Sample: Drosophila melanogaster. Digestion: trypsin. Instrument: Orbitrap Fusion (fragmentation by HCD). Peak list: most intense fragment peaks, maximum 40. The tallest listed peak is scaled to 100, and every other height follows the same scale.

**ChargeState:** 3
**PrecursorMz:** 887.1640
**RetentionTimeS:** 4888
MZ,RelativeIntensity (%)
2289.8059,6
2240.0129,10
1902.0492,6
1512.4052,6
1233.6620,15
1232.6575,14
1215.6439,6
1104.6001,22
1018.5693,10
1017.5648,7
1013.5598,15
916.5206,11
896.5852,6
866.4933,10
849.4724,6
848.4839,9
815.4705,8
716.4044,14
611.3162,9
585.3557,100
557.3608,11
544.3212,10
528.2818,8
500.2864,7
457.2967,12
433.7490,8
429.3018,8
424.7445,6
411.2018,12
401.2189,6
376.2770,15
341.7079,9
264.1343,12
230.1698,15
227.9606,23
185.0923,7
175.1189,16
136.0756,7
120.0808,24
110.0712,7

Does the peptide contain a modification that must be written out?
Yes. Modification list: a TMT 6/10/11-plex tag on the N-terminus.

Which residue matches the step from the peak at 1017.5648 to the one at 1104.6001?
The gap is 87.0353, which matches serine (S), residue mass 87.0320.

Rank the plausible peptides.
(tmt)-GGIQPPSFVTTIQSTTVATGQLAR
How sure: 90%

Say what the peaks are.
120.0808 imm. F
175.1189 y1
185.0923 PS internal
230.1698 intact tag
429.3018 a3
457.2967 b3
500.2864 y10-H2O++
528.2818 PPSFV internal
544.3212 y5
557.3608 a4
585.3557 b4
716.4044 y7
815.4705 y8
848.4839 b7-H2O
849.4724 b7-NH3
866.4933 b7
916.5206 y9
1013.5598 b8
1017.5648 y10
1104.6001 y11
1232.6575 y12
1233.6620 y12 isotope

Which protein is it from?
Titin (sls, Q9I7U4), residues 4492 to 4515; the same sequence is also encoded elsewhere (other genes: 1).

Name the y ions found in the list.
y1, y5, y7, y8, y9, y10, y11 and y12.